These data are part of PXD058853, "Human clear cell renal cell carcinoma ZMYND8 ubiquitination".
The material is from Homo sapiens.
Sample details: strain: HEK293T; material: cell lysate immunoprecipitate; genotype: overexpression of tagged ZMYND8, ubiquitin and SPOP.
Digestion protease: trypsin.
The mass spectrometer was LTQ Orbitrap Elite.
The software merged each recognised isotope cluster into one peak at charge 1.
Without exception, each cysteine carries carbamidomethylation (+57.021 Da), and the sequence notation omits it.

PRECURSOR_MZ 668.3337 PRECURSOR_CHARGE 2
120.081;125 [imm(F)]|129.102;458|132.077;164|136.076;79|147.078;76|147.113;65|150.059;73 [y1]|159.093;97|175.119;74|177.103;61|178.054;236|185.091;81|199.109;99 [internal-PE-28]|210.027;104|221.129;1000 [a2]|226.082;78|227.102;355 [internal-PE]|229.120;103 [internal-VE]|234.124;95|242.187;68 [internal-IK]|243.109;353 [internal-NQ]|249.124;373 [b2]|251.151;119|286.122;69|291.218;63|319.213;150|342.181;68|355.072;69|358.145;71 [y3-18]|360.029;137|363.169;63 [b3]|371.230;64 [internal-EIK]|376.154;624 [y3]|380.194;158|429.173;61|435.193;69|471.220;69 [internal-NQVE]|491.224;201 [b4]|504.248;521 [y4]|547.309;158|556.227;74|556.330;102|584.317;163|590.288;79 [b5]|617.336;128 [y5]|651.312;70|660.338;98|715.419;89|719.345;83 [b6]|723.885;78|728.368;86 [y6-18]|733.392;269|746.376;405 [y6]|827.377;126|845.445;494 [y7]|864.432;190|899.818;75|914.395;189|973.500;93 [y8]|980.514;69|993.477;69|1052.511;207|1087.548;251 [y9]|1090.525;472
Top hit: TFNQVEIKPEM - secure
Formula: C59H94N14O19S | Monoisotopic mass: 1334.6540 Da | Error: -0.9 ppm | Matched intensity: 53% | Cleavages seen: 8 of 10 | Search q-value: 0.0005 | Source protein: Small ribosomal subunit protein uS19 (RPS15, P62841) | Location: 101-111 | Termini: one end was not made by the enzyme